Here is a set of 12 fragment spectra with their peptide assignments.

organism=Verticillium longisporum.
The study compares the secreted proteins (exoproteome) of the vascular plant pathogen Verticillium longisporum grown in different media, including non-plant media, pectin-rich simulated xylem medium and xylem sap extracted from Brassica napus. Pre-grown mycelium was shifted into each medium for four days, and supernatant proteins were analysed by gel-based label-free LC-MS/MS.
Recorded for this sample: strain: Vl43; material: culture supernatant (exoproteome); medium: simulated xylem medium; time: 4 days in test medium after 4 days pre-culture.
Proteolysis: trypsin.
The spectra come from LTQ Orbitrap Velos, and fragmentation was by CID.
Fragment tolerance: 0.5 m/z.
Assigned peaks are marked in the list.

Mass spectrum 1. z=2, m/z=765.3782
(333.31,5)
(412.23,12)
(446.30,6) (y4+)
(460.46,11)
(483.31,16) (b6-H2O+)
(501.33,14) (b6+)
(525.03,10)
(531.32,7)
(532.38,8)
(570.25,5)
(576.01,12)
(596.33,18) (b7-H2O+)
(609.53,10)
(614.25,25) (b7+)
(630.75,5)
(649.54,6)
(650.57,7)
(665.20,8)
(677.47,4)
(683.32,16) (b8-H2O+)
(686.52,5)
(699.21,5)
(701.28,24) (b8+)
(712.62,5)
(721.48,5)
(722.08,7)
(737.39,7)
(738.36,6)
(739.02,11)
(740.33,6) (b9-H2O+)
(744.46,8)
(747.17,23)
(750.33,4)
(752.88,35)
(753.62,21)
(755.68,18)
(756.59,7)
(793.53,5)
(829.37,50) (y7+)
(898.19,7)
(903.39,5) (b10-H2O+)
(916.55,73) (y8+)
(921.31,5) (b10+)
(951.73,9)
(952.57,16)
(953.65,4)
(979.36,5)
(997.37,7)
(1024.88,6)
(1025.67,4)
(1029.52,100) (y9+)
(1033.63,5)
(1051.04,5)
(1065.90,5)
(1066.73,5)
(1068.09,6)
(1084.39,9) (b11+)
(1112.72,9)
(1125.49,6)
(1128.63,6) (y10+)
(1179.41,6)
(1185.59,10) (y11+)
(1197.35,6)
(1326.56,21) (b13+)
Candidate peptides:
* ASADGVISGYYLEGK (prob. 0.99)
Mods: none
Chemical formula: C68H104N16O24
Share of listed intensity explained: 51%
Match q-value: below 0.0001
Observed mass: 1528.742 Da

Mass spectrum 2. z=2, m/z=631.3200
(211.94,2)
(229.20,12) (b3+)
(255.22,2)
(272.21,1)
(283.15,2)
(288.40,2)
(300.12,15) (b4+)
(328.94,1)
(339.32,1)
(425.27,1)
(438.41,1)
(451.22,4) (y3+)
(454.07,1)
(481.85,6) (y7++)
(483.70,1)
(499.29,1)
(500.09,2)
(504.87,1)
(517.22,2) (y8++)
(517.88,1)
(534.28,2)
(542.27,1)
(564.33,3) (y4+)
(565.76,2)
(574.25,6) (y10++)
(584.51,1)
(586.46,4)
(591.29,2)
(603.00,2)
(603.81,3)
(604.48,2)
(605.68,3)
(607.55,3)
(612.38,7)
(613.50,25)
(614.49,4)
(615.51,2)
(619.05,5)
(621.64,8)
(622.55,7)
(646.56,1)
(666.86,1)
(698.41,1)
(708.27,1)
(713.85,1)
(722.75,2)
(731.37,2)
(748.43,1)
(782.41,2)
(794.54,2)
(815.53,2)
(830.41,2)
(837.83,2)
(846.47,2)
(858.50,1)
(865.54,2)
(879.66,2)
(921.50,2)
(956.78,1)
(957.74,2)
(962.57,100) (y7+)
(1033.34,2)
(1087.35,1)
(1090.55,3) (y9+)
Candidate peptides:
* NGGAPWDLYLR (prob. 0.99)
Mods: none
Chemical formula: C58H84N16O16
Share of listed intensity explained: 51%
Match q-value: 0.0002
Observed mass: 1260.625 Da

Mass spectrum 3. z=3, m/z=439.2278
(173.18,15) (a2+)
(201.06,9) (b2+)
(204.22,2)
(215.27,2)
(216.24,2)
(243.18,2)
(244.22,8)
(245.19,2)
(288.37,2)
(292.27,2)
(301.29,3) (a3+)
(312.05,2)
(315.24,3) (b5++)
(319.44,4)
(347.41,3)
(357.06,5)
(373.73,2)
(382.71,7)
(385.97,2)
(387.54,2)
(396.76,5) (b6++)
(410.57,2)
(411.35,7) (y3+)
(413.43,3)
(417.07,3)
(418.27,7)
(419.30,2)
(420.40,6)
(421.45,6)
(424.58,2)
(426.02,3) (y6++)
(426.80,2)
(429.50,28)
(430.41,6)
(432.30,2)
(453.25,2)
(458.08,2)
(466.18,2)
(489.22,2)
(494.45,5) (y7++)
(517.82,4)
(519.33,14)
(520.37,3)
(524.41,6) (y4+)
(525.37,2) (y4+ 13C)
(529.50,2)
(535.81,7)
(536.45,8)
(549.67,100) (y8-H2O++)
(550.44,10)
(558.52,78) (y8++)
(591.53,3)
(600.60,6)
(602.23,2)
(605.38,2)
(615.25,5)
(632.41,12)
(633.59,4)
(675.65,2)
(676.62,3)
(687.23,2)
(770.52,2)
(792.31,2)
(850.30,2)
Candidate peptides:
* SLQHYYLYTK (prob. 0.99)
Mods: none
Chemical formula: C63H90N14O17
Share of listed intensity explained: 52%
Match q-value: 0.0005
Observed mass: 1314.662 Da

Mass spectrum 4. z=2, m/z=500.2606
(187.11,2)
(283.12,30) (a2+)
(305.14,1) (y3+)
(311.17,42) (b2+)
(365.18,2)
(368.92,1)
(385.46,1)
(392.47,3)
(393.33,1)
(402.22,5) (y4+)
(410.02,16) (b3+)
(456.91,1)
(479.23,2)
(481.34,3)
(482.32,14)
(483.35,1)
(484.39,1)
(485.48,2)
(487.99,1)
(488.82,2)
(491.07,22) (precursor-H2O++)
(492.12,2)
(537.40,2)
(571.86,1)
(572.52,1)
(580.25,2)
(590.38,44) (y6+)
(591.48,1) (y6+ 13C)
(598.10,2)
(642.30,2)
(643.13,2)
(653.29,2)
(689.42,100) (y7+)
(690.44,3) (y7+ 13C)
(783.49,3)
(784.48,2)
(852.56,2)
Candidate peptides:
* FYVSTPSAK (prob. 0.99)
Mods: none
Chemical formula: C47H70N10O14
Share of listed intensity explained: 81%
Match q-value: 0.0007
Observed mass: 998.507 Da

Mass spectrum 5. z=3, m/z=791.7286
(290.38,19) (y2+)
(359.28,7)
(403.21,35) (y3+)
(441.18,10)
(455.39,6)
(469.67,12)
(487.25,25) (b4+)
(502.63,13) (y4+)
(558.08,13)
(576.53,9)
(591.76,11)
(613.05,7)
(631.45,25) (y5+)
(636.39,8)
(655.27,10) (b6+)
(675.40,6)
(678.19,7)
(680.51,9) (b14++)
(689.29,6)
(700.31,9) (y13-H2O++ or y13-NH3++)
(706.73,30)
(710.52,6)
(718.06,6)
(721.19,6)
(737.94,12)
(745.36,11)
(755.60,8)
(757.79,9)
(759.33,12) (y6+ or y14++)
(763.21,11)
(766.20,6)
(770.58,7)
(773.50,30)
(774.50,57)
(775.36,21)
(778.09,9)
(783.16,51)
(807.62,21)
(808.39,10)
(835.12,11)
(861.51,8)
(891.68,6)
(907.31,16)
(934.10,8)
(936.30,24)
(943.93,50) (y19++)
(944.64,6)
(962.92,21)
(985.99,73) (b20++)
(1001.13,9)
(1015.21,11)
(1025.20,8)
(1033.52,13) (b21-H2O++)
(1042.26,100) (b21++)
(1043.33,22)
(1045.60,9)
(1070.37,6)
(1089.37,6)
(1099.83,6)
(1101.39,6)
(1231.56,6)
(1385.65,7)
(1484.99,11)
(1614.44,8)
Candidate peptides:
* QC[+57.0215]VVPASGGTLSDSAAIQEVLDR (prob. 0.99)
Mods: carbamidomethylation on C2
Chemical formula: C98H165N29O37S
Share of listed intensity explained: 39%
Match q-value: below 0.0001
Source protein: galacturonan 1,4-alpha-galacturonidase (BN1708_004778, A0A0G4M3F2)
Position in protein: 23-45
Protein's organism: Verticillium longisporum
Observed mass: 2372.164 Da

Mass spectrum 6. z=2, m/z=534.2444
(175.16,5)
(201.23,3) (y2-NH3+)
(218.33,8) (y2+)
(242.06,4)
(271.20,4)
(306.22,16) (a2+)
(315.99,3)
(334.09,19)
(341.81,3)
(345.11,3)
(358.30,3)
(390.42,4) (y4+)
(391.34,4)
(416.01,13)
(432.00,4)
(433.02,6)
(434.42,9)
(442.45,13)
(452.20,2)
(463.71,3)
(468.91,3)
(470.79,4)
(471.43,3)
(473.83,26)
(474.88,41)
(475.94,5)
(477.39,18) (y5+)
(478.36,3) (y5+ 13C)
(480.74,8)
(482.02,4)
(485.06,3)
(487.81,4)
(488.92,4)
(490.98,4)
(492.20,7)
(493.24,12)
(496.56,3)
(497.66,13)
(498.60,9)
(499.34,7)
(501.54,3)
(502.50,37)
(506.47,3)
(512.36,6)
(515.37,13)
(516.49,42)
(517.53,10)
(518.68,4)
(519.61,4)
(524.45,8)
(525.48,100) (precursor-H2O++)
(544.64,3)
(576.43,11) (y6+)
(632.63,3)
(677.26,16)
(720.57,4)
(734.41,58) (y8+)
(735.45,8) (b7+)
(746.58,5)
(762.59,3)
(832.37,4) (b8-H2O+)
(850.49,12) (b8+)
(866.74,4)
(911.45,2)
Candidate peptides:
* M[+15.9949]WGTVSGDAK (prob. 0.99)
Mods: oxidation on M1
Chemical formula: C45H70N12O16S
Share of listed intensity explained: 37%
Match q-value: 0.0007
Observed mass: 1066.474 Da

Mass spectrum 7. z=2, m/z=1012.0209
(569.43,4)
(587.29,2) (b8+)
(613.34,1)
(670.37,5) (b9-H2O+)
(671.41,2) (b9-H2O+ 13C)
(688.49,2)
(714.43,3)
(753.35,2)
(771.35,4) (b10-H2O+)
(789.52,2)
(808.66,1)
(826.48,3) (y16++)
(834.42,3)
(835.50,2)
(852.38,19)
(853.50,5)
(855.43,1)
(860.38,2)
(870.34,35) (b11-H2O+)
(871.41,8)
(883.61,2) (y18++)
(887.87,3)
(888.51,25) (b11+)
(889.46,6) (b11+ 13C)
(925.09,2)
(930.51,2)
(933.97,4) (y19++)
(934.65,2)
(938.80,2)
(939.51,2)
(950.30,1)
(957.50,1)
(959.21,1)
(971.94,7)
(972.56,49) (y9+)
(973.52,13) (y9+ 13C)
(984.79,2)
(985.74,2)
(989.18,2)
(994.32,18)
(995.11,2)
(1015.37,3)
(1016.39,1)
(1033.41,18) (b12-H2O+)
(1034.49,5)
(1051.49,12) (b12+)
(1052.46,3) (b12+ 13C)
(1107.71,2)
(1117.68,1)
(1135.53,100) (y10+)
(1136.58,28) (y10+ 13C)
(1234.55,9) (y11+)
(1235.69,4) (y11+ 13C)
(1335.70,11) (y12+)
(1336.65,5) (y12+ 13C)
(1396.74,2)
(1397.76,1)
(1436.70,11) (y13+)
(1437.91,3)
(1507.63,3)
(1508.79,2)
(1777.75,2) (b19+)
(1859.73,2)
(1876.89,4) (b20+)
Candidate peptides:
* GVTGGGSATTVYPTTNAELVK (prob. 0.99)
Mods: none
Chemical formula: C87H143N23O32
Share of listed intensity explained: 74%
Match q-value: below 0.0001
Observed mass: 2022.027 Da

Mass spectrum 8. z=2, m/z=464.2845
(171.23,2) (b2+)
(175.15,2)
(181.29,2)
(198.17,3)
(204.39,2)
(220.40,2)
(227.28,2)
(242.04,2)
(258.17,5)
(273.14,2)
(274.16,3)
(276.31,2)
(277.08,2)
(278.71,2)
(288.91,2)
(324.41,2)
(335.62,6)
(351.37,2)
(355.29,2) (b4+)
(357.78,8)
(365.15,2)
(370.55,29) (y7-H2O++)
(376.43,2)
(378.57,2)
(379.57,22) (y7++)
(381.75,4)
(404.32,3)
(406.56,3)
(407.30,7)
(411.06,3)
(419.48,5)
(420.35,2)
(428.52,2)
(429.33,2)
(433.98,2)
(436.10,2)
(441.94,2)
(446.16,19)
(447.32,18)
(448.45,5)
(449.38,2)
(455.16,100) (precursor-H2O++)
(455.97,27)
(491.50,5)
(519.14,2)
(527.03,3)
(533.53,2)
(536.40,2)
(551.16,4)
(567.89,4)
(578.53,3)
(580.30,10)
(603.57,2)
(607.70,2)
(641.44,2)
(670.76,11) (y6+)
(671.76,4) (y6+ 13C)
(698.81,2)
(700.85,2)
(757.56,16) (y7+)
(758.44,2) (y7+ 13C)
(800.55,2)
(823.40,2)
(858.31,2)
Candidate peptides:
* VASPVVVTR (prob. 0.85)
Mods: none
Chemical formula: C41H74N12O12
Share of listed intensity explained: 47%
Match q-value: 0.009
Observed mass: 926.554 Da

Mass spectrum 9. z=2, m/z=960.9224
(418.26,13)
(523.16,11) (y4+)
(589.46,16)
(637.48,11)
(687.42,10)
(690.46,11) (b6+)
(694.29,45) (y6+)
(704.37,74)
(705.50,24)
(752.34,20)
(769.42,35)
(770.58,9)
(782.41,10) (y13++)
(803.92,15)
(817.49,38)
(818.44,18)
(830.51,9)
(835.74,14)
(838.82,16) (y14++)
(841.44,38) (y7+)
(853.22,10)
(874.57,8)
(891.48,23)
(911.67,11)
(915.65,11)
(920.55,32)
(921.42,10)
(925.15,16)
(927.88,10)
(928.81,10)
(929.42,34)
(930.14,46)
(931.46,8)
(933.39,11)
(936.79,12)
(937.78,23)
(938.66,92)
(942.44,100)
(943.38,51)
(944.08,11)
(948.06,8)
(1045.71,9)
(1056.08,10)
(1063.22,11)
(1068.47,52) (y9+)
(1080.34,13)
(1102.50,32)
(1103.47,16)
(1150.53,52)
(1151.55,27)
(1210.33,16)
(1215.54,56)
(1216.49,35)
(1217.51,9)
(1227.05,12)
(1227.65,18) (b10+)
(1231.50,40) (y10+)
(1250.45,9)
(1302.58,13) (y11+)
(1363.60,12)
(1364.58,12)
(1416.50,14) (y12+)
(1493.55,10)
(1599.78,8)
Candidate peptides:
* DELFNAYLNFGNNM[+15.9949]DK (prob. 0.99)
Mods: oxidation on M14
Chemical formula: C84H121N21O29S
Share of listed intensity explained: 18%
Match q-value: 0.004
Observed mass: 1919.830 Da

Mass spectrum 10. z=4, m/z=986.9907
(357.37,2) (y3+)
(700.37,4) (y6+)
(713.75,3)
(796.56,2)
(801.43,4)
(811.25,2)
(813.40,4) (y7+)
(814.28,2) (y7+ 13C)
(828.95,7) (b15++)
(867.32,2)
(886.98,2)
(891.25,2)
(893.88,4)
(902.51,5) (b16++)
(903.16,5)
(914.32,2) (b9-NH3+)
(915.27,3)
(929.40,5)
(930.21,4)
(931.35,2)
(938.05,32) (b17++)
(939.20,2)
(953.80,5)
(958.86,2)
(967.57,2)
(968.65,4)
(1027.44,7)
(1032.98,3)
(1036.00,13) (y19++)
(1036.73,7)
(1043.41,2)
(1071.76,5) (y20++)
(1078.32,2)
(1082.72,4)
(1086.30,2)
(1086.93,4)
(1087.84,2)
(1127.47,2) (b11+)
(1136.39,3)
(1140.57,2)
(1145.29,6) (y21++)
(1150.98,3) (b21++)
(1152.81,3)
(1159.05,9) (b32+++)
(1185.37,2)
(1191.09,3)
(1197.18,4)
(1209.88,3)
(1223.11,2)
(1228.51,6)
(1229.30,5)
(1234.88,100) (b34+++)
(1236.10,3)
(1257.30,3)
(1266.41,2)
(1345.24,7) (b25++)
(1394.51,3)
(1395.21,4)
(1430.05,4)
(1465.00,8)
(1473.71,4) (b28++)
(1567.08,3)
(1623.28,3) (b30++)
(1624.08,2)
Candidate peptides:
* QASEIC[+57.0215]GGKPVWLTEFAPLSEDDSAVASWIQTNIPK (prob. 0.99)
Mods: carbamidomethylation on C6
Chemical formula: C176H270N44O57S
Share of listed intensity explained: 58%
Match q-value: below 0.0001
Observed mass: 3943.934 Da

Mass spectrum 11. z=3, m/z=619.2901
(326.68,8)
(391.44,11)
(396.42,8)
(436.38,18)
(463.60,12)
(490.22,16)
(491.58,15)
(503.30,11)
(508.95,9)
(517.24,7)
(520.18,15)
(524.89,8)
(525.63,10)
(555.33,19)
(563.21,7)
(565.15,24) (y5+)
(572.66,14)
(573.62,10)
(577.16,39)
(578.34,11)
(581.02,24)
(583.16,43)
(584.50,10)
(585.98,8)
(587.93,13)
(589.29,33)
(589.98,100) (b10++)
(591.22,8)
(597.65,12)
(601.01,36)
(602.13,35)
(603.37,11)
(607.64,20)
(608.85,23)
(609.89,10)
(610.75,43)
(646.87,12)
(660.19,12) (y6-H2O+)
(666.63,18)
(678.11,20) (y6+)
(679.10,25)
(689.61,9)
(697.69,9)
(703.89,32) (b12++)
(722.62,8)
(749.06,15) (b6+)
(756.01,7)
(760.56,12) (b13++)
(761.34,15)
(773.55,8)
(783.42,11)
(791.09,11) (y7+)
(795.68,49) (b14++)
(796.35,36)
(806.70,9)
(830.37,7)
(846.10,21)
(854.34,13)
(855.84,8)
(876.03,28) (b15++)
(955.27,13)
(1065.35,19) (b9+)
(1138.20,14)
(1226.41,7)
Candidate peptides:
* FIC[+57.0215]TNLDNSLLDIAC[+57.0215]S (prob. 0.90)
Mods: carbamidomethylation on C3 and carbamidomethylation on C15
Chemical formula: C78H126N20O28S2
Share of listed intensity explained: 28%
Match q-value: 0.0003
Observed mass: 1854.848 Da

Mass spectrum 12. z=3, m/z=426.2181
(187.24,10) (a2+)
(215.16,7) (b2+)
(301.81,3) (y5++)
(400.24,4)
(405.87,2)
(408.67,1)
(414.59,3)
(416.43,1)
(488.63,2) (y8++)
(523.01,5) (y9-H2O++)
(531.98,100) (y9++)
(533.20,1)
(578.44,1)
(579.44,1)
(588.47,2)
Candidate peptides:
* TLSEEDADKIR (prob. 0.90)
Mods: none
Chemical formula: C52H89N15O22
Share of listed intensity explained: 89%
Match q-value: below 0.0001
Observed mass: 1275.632 Da